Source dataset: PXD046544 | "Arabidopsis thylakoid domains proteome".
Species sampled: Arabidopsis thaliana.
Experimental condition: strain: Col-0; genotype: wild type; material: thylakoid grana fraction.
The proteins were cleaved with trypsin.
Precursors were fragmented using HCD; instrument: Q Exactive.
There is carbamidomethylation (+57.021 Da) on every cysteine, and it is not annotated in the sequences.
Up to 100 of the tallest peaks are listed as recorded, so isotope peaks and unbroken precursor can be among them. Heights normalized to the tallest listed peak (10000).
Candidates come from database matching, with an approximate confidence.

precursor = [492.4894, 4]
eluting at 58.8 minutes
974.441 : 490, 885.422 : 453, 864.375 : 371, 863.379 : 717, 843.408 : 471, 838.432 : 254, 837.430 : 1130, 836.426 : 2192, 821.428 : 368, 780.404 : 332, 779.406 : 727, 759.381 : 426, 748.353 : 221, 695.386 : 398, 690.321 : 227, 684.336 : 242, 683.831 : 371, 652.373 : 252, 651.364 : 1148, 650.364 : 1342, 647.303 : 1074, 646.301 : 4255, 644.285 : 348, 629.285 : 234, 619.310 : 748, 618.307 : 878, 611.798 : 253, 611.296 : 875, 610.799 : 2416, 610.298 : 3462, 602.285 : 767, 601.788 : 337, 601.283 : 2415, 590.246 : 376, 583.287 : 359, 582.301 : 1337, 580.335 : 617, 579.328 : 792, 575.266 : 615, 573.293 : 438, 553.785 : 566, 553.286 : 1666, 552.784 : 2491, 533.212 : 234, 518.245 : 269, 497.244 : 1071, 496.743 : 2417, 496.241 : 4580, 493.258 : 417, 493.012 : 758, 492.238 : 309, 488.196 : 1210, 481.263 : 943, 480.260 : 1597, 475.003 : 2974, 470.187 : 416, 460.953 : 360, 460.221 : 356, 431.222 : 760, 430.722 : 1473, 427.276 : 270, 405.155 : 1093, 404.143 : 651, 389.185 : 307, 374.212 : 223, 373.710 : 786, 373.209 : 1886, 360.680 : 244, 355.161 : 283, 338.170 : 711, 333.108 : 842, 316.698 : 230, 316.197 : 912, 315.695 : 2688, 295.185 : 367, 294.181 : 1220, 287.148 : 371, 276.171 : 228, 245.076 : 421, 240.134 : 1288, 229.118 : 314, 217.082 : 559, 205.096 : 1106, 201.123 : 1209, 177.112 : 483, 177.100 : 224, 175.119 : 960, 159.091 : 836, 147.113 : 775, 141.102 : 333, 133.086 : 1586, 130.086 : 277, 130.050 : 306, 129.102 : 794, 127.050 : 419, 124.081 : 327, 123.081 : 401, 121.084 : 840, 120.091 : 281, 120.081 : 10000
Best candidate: DEKDLFDIMDDWLRR (99%)
Mods: none | Matched intensity: 54% | Bonds covered: 10 of 14 | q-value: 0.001 | Protein match: Photosystem II D2 protein (psbD, P56761) | Protein positions: 11-25 | Stretches of unproven order: D1-E2, K3-D4, W12-R14
Explained peaks:
F immonium 120.081
F immonium iso1 121.084
W immonium 159.091
y1 175.119
int DL-28 201.123
a2 217.082
int DL 229.118
b2 245.076
y4^2 315.695
y4^2 iso1 316.197
y4^2 iso2 316.698
b3-18 355.161
y5^2 373.209
y5^2 iso1 373.710
y5^2 iso2 374.212
y3-17 427.276
y6^2 430.722
y6^2 iso1 431.222
b4-18 470.187
b4 488.196
y7^2 496.241
y7^2 iso1 496.743
y7^2 iso2 497.244
y8^2 552.784
y8^2 iso1 553.286
y8^2 iso2 553.785
b5 601.283
b5 iso1 602.285
y9^2 610.298
y9^2 iso1 610.799
y9^2 iso2 611.296
y9^2 iso3 611.798
y10^2 683.831
y10^2 iso1 684.336
b6 748.353
y6-17 843.408
b7 863.379
b7 iso1 864.375
y7-17 974.441
Further peaks fit a co-eluting peptide: FGEAVWFK/2 at m/z 492.25, with y1 147.113, b2 205.096, y2 294.181, y3 480.260, y4 579.328, y5 650.364, b6 690.321, y6 779.406, y7 836.426